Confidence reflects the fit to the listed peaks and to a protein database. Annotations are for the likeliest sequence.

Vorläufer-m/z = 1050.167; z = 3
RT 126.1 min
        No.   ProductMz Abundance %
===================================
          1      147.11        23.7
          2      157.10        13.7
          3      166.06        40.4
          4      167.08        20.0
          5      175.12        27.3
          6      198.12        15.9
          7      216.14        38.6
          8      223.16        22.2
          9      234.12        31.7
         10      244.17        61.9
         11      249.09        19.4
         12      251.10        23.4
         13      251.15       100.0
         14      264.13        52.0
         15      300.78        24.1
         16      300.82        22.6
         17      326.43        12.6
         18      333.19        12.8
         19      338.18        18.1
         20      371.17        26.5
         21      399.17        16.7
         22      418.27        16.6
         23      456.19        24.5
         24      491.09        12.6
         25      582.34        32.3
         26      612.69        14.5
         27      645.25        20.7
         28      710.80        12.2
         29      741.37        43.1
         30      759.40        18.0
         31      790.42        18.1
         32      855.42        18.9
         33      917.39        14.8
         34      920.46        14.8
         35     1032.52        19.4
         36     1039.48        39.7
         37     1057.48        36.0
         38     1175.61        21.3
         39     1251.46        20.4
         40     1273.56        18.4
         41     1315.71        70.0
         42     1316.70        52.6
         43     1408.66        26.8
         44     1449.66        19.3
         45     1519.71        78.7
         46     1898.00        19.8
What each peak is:
  147.11 y1
  223.16 a2
  251.15 b2
  338.18 b3
  418.27 y4
  645.25 b5
  790.42 y8
  917.39 b16++
  1251.46 b10
  1315.71 y13
  1449.66 y27++
  1898.00 y19
Proposed sequence: IHSM(+15.99)C(+57.02)PDC(+57.02)PHPVDLSAPSVLEAATESLAK 0.90
Chemical formula: C133H214N36O46S3; Explained intensity: 28%; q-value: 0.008; Neutral mass: 3147.479 Da; Stretches of unproven order: I1-H2, M4-C5, P6-H10, P11-A16, P17-E21, A22-E25, S26-A28

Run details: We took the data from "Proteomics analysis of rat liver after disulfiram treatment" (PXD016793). The specimen is from Rattus norvegicus. Conditions of this sample: strain: Sprague-Dawley; material: liver; treatment: none (standard diet alone); dose: 0 mg/kg body weight; medium: standard diet; time: 12 weeks. The peptides come from proteins digested with trypsin. These are HCD spectra acquired on Q Exactive.